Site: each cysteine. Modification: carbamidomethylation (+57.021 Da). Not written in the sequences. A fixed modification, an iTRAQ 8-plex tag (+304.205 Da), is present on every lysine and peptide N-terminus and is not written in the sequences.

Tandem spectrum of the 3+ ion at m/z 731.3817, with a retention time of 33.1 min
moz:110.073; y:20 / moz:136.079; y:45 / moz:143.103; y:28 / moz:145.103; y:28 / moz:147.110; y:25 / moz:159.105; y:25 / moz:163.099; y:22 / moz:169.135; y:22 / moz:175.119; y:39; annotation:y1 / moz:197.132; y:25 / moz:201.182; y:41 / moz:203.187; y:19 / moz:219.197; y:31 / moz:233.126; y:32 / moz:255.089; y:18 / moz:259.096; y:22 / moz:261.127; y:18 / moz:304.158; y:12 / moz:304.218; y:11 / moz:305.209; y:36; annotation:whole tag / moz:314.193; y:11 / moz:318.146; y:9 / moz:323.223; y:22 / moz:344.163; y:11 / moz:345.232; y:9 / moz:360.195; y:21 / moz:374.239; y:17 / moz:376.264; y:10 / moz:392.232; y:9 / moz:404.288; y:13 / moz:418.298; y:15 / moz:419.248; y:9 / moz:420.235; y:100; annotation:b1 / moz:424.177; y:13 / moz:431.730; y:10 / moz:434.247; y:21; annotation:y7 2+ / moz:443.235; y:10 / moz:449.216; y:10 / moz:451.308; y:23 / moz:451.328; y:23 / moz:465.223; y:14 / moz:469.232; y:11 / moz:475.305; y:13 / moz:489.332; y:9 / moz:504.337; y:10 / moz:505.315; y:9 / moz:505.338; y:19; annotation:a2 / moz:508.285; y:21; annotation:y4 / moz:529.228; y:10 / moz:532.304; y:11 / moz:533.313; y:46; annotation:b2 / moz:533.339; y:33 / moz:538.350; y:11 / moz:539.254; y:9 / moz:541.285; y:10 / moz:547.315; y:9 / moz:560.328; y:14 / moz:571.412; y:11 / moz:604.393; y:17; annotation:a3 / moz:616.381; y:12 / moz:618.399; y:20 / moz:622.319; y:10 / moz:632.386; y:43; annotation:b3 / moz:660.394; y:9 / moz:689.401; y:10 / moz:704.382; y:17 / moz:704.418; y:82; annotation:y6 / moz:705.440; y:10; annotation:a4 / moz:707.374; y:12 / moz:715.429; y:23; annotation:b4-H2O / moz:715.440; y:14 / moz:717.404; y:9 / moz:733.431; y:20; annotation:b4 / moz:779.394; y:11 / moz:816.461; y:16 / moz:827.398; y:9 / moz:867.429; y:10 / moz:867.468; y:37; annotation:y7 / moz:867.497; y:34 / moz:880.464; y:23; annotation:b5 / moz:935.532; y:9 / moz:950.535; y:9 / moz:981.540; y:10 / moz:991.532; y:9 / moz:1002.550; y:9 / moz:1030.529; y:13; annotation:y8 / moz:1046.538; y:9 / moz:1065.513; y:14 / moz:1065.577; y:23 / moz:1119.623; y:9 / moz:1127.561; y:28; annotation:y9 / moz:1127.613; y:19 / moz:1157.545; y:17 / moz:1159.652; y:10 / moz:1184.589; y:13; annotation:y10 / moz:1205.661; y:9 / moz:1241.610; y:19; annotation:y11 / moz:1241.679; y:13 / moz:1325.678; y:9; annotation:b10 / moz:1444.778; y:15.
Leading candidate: DLVTM[+15.9949]AGGPYYPVYLGR [99%]
Molecular formula: C94[13C]7H154N23[15N]O28S
Theoretical neutral mass: 2191.1290 Da
Mass error: -2.6 ppm
Intensity explained: 33%
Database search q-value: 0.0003
From protein: Peroxidase (Ahy_B06g085187, A0A444YTT6)
Protein positions: 130-146
Measured neutral mass: 2191.123 Da
Order not shown by the fragments: P12-V13, Y14-G16

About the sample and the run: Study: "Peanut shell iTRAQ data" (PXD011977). Organism(s): Arachis hypogaea. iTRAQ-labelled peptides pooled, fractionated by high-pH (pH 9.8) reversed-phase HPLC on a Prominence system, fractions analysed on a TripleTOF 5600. Experimental condition: run type: fraction series; material: shell; extract: high-pH reversed-phase peptide fraction; itraq channels: mixed treatment conditions. The sample was digested using trypsin. The spectra were recorded on TripleTOF 5600.